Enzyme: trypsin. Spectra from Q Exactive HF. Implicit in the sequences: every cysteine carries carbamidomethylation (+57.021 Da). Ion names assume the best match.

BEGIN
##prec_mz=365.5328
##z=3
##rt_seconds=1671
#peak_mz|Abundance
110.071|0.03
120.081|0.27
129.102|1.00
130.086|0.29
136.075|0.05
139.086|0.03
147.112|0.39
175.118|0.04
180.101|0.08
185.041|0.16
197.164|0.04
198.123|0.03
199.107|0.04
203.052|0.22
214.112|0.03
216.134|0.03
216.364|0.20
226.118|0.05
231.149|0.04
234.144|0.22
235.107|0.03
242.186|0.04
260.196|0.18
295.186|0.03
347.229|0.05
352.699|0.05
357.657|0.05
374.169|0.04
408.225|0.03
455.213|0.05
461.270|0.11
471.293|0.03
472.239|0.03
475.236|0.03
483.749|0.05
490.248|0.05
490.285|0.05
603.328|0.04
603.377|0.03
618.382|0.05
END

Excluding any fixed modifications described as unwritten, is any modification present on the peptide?
No modifications to list.

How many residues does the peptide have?
Length: 9 residues.

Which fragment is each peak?
  129.102 y1-H2O
  147.112 y1
  130.086 y1-NH3
  120.081 imm. F
  234.144 y2
  461.270 y4
  483.749 y8 2+
  347.229 y3
  352.699 y6 2+
  374.169 b3-NH3
  475.236 y8-NH3 2+
  216.134 y2-H2O
  295.186 y5 2+

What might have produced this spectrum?
#1 KFDDKNLSK: very strong

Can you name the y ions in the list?
y1, y2, y3, y4, y5, y6 and y8.

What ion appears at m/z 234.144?
m/z 234.144 corresponds to y2, i.e. the last 2 residues (SK), charge 1+.